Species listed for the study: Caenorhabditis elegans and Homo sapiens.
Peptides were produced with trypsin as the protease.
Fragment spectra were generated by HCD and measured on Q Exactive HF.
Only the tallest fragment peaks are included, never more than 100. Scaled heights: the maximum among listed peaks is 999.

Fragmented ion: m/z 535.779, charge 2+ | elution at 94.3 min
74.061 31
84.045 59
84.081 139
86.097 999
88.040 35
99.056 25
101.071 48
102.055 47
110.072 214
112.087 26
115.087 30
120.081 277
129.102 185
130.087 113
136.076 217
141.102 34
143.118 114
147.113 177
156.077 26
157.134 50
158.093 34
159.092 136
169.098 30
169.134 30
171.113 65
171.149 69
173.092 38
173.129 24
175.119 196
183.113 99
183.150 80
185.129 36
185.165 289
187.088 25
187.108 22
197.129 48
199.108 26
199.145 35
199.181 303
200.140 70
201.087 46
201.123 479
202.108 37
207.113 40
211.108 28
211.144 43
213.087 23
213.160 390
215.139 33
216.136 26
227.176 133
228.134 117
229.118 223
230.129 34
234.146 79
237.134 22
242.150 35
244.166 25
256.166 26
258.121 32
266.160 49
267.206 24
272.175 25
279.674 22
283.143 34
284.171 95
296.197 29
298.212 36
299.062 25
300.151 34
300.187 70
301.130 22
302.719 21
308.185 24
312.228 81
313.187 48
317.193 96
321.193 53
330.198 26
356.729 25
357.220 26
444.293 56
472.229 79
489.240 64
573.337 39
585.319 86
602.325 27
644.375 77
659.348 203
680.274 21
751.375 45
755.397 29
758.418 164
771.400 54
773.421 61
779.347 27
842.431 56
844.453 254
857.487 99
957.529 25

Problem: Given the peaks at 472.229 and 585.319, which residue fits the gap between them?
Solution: Peak-to-peak difference 113.090; matches leucine or isoleucine (L/I), residue mass 113.084.

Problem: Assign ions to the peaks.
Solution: 147.113 y1 +K, 284.171 y2 +H, 472.229 y4 +GM, 585.319 y5 +I, 771.400 y6 +W, 842.431 y7 +A, 229.118 b2 +DL, 300.151 b3 +A, 129.102 y1-H2O, 130.087 y1-NH3, 266.160 y2-H2O, 211.108 b2-H2O, 88.040 a1, 201.123 a2, 84.081 imm(K-NH3), 86.097 imm(L/I), 110.072 imm(H), 159.092 imm(W)

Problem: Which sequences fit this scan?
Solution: {"DLAWIGMHK": "confident, 99%"}